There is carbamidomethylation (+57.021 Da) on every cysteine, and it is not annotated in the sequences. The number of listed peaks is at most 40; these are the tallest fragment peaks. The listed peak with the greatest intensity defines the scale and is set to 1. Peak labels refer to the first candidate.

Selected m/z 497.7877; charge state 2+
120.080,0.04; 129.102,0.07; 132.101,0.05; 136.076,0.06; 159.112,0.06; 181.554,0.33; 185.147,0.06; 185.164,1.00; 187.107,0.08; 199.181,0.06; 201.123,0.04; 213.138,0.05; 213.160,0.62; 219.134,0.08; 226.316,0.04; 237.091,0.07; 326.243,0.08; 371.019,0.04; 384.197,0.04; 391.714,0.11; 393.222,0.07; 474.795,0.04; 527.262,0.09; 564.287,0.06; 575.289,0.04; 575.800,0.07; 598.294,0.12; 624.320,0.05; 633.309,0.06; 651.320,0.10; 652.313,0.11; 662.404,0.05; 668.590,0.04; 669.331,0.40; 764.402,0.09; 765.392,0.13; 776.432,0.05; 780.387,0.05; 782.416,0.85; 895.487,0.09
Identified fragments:
ion	m/z
y1 +L	132.101
y2 +S	219.134
y5 +HGN	527.262
y6 +A	598.294
y7 +A	669.331
y8 +I	782.416
y8++	391.714
y9 +L	895.487
b2 +VL	213.160
b3 +I	326.243
b7	662.404
b8 +N	776.432
y2-H2O	201.123
y7-H2O	651.320
y7-NH3	652.313
y8-H2O	764.402
y8-NH3	765.392
a2	185.164
int(IAAH)	393.222
Best candidate: VLIAAHGNSL 99%
Elemental formula: C44H75N13O13; Calculated monoisotopic mass: 993.5607 Da; Explained intensity: 74%; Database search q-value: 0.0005; Neutral mass: 993.561 Da; Cleavage: one end was not made by the enzyme

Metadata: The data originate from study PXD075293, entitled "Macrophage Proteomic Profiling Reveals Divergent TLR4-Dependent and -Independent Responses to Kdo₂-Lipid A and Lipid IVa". Sampled organism(s): Mus musculus. Experimental condition: strain: immortalized bone-marrow-derived macrophages (iBMDM); material: cells; genotype: AOAH knockout; treatment: Pam3CSK4 priming then transfected Kdo2-lipid A (double stimulation); time: 6 h priming then 24 h transfection. The sample was digested using trypsin. Instrument used: LTQ Orbitrap Elite. Fragmentation used: HCD.